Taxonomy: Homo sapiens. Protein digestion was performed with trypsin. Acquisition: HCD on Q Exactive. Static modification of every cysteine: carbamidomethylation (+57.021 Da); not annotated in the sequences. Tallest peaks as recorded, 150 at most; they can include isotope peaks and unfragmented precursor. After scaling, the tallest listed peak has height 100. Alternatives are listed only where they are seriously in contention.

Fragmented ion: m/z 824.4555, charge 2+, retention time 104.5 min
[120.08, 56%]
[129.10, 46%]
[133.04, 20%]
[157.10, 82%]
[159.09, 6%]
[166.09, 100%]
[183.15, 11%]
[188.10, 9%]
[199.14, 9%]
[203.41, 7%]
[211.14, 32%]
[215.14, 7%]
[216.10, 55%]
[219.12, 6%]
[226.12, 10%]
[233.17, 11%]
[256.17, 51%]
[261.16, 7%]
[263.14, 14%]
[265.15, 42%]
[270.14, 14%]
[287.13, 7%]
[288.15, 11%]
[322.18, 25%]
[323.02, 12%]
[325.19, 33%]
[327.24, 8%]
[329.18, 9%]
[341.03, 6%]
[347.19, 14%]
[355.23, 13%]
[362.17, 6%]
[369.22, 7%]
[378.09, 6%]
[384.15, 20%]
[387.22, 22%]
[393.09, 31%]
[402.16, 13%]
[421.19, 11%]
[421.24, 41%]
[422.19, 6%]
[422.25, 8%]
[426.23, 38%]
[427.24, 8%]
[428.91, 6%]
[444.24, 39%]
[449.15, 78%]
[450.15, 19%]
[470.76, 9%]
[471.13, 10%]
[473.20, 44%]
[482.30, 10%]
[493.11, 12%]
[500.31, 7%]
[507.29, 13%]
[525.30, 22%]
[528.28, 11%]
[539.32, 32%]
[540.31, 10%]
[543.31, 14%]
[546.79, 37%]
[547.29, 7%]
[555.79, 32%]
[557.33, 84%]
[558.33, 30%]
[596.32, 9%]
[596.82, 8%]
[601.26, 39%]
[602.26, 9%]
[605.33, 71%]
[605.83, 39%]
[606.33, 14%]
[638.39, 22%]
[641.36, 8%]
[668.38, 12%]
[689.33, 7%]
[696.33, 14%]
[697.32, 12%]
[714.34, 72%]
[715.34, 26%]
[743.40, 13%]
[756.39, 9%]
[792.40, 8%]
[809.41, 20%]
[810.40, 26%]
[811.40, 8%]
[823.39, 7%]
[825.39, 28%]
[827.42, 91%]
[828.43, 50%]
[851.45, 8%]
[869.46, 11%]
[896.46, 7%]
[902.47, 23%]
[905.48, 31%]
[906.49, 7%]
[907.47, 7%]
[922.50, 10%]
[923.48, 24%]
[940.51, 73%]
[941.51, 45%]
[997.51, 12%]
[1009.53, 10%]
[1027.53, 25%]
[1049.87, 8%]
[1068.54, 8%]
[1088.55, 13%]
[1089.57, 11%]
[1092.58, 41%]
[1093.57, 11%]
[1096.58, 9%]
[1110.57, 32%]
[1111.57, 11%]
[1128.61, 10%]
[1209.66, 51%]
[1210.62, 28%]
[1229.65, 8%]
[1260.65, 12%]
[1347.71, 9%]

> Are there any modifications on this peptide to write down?
No, there is none to report.

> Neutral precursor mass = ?
1646.896 Da, from (m/z − 1.00728) × 2.

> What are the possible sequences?
ADSQAQLLLSTVVGVF
Estimated probability: 99%

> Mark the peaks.
166.09  y1
827.42  b8
940.51  b9
714.34  b7
120.08  F immonium
256.17  int(VVG)
828.43  b8 13C
941.51  b9 13C
473.20  b5
265.15  y2
421.24  y4
601.26  b6
1210.62  b12-NH3
810.40  b8-NH3
715.34  b7 13C
1027.53  b10
923.48  b9-NH3
387.22  int(STVV)
384.15  b4-H2O
809.41  b8-H2O
270.14  int(STV-H2O)
696.33  b7-H2O
355.23  int(QLL)
402.16  b4
697.32  b7-NH3
288.15  int(STV)
922.50  b9-H2O
1009.53  b10-H2O
602.26  b6 13C
422.25  y4 13C
811.40  b8-NH3 13C

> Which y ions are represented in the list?
y1, y2 and y4.

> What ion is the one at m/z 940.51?
m/z 940.51 is due to b9, that is, the first 9 residues (ADSQAQLLL), charge 1+.